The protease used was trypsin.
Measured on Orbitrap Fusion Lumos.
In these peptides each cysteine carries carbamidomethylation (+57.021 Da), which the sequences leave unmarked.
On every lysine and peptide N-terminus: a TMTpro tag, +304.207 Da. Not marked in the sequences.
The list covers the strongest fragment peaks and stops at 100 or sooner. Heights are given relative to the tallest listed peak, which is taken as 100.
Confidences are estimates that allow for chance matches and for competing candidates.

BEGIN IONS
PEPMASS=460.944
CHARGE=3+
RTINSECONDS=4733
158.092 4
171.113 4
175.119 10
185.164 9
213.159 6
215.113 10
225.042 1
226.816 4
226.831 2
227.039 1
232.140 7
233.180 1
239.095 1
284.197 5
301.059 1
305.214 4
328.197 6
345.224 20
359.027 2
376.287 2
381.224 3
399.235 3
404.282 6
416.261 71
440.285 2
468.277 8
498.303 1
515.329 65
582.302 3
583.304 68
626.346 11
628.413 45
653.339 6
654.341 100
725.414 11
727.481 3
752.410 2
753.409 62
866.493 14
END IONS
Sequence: YDAVLVAIGR
Estimated confidence: 0.99
Lower-ranked matches: -
Modifications: only the fixed ones; Calculated mass: 1379.8097 Da; Explained intensity: 94%; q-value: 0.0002; Measured neutral mass: 1379.810 Da
Annotated peaks:
158.092  y1-NH3
171.113  int. AV
175.119  y1
185.164  int. VL-CO
213.159  int. VL
215.113  y2-NH3
232.140  y2
284.197  int. AVL
305.214  tag ion
328.197  y3-NH3
345.224  y3
399.235  y4-NH3
416.261  y4
440.285  a1
468.277  b1
498.303  y5-NH3
515.329  y5
583.304  b2
626.346  a3
628.413  y6
654.341  b3
725.414  a4
727.481  y7
753.409  b4
866.493  b5